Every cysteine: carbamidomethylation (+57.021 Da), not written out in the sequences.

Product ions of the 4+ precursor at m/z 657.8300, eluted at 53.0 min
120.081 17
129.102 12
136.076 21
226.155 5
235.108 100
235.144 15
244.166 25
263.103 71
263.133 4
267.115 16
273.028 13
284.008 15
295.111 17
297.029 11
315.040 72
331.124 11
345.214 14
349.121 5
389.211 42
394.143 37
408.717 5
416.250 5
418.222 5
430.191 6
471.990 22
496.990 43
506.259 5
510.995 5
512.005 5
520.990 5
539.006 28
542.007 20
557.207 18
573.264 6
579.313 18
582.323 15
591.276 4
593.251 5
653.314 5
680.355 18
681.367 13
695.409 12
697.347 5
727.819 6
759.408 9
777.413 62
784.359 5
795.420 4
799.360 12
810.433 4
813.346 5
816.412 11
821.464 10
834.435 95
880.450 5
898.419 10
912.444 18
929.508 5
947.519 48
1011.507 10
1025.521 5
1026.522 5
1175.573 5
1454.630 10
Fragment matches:
a2 235.108
y8 834.435
b2 263.103
y7 777.413
y9 947.519
y7 2+ 389.211
b3 394.143
y2 244.166
Imm-Y 136.076
y6 680.355
y5 579.313
b4 557.207
Imm-F 120.081
MY internal 295.111
MY-CO internal 267.115
PKDQL internal 582.323
y3 345.214
PKDQLL internal 695.409
y1-H2O 129.102
SQD internal 331.124
b12 1454.630
y15 2+ 821.464
y7-H2O 759.408
b12 2+ 727.819
VSQD internal 430.191
b13 2+ 784.359
y8-H2O 2+ 408.717
y2-H2O 226.155
y9-H2O 929.508
y4 416.250
Peptide: DFMYVSQDPKDQLLLGPTYATPK with an M+1 precursor - fairly confident, 85%
Mods: none | Formula: C120H183N27O37S | Share of listed intensity explained: 64% | Organism: Homo sapiens | Precursor neutral mass: 2627.291 Da (M+1 peak) | Residues the ladder does not order: D1-F2, V5-D8, P9-Q12, P22-K23

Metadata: The sample analysed here came from Homo sapiens. For digestion, trypsin was used. Method used for fragmentation: HCD.